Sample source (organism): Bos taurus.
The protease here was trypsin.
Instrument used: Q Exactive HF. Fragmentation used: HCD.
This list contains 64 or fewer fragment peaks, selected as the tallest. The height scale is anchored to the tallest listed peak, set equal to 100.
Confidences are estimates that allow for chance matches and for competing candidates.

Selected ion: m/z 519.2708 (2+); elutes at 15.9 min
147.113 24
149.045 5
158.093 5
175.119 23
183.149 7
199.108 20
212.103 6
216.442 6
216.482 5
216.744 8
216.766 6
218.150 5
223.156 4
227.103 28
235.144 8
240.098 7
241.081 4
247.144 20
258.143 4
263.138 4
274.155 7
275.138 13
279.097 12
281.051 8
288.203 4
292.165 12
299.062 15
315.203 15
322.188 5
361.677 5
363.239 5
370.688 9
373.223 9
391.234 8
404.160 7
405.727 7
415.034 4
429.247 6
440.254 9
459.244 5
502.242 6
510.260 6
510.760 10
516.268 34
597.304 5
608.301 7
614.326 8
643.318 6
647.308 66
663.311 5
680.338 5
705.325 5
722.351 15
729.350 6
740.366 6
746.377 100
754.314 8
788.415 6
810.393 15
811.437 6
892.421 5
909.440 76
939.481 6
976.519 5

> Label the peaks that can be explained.
175.119 (y1); 322.188 (y2); 459.244 (y3); 516.268 (y4); 647.308 (y5); 746.377 (y6); 909.440 (y7); 292.165 (b2); 391.234 (b3); 158.093 (y1-NH3); 729.350 (y6-NH3); 892.421 (y7-NH3); 274.155 (b2-H2O); 275.138 (b2-NH3); 373.223 (b3-H2O); 363.239 (a3); 510.760 (p-NH3 2+); 235.144 (internal YV-CO); 263.138 (internal YV)

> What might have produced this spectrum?
KYVMGHFR - 0.99

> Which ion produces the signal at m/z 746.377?
The m/z 746.377 peak is y6, meaning the last 6 residues (VMGHFR), charge 1+.

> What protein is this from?
Pro-opiomelanocortin (POMC, P01190), residues 76 to 83; it is shared, with other genes numbering 1.

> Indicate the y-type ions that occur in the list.
y1, y2, y3, y4, y5, y6 and y7.